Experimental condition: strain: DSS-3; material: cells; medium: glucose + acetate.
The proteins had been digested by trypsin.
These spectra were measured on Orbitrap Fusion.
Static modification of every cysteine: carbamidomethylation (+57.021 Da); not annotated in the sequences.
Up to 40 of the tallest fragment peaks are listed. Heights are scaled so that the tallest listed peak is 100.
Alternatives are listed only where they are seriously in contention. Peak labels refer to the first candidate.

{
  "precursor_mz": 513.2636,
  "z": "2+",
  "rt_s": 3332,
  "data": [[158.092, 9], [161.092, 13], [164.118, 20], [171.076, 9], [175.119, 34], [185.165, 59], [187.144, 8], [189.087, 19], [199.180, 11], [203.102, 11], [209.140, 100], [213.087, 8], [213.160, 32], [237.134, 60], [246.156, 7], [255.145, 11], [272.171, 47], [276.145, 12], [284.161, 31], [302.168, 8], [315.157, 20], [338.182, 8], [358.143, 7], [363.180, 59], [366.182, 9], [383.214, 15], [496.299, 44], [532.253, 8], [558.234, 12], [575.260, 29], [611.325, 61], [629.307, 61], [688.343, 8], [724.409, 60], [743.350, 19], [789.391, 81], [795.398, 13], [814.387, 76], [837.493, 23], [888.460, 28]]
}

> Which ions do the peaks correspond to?
y1 +R	175.12
y3 +MG	363.18
y5 +PD	575.26
y6 +I	688.34
y7 +T	789.39
y8 +V	888.46
b2 +HV	237.13
b3 +T	338.18
y1-NH3	158.09
y5-NH3	558.23
a2	209.14

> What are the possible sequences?
- HVTIPDMGR	near certain
Looks chimeric with: LVANPMEPR (2+), giving b2 213.16, y2 272.17, y4 532.25, y5 629.31, y6 743.35, y7 814.39